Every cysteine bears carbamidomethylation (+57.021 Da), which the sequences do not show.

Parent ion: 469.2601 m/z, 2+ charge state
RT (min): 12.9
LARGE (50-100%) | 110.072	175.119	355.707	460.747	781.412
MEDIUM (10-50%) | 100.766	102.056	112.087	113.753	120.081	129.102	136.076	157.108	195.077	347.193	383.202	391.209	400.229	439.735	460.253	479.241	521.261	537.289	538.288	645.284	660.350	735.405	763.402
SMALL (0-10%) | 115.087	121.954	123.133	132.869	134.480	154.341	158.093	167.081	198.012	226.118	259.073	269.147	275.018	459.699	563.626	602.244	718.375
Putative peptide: RPFHPQR
Conf.: probable
Mods: none
Chemical formula: C42H64N16O9
Explained intensity: 59%
Bonds covered: 4 of 6
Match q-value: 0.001
Protein match: Zinc chaperone Rv0106 (Rv0106, P9WPI5)
Location: 244-250
Taxon: Mycobacterium tuberculosis
Residues the ladder does not order: P2-F3, P5-Q6
Interpreted peaks: 110.072 -> immonium H | 112.087 -> immonium R-NH3 | 120.081 -> immonium F | 157.108 -> y1-H2O | 158.093 -> y1-NH3 | 175.119 -> y1 | 226.118 -> int PQ | 269.147 -> y4++ | 383.202 -> y3-NH3 | 391.209 -> y6++ | 400.229 -> y3 | 460.253 -> precursor-H2O++ | 460.747 -> precursor-NH3++ | 479.241 -> int PFHP | 521.261 -> b4-NH3 | 537.289 -> y4 | 538.288 -> b4 | 735.405 -> a6 | 763.402 -> b6 | 781.412 -> y6

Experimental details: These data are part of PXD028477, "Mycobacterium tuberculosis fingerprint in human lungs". Species listed for the study: Homo sapiens and Mycobacterium tuberculosis H37Rv. Recorded for this sample: material: exhaled breath condensate; extract: total protein, trypsin digest. The proteins underwent trypsin digestion. These spectra were measured on Q Exactive HF-X.